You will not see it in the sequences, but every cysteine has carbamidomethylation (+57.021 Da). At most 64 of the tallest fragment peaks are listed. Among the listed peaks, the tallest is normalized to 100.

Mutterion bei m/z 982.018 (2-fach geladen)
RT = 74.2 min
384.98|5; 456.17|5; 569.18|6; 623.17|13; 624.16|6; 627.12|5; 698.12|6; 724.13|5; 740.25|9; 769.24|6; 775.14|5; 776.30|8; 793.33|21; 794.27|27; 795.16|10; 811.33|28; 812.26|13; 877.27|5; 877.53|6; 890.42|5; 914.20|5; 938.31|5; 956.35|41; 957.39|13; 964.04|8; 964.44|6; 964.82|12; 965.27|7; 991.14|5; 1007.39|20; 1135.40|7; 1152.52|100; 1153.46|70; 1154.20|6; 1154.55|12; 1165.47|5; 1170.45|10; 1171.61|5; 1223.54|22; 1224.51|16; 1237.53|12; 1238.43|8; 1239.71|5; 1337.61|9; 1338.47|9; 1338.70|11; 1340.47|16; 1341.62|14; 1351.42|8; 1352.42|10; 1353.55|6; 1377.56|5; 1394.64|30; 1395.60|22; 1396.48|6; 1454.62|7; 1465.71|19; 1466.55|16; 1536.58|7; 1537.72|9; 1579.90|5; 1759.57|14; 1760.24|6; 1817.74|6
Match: IAEIAAGNAPVYGINTGFGK, almost certain, 99%
Modified residues: none; Molecular formula: C89H139N23O27; Calculated mass: 1962.0211 Da; Intensity explained: 75%; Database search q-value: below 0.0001; Observed mass: 1962.021 Da; Stretches of unproven order: I1-I4, P10-V11, G13-I14, T16-K20
Ions assigned: 569.18 b6; 623.17 y6; 624.16 y6 13C; 740.25 b8; 776.30 y8-NH3; 793.33 y8 or b9-H2O; 794.27 b9-NH3; 795.16 b9-NH3 13C; 811.33 b9; 812.26 b9 13C; 890.42 b10-H2O; 938.31 y9-H2O; 956.35 y9; 957.39 y9 13C; 1007.39 b11; 1135.40 y11-NH3; 1152.52 y11; 1153.46 y11 13C; 1170.45 b12; 1171.61 b12 13C; 1223.54 y12; 1224.51 y12 13C; 1337.61 y13; 1338.47 y13 13C; 1340.47 b14; 1341.62 b14 13C; 1377.56 y14-NH3; 1394.64 y14; 1395.60 y14 13C; 1454.62 b15; 1465.71 y15; 1466.55 y15 13C; 1536.58 y16; 1537.72 b16-H2O

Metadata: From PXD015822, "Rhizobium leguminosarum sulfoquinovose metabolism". The specimen is from Rhizobium cf. leguminosarum. The sample: material: whole cell lysate; treatment: sulfoquinovose. Protein digestion was performed with trypsin. Fragmentation was carried out by CID, with LTQ Orbitrap Elite as the instrument. Fragment m/z values are accurate only to about 0.5.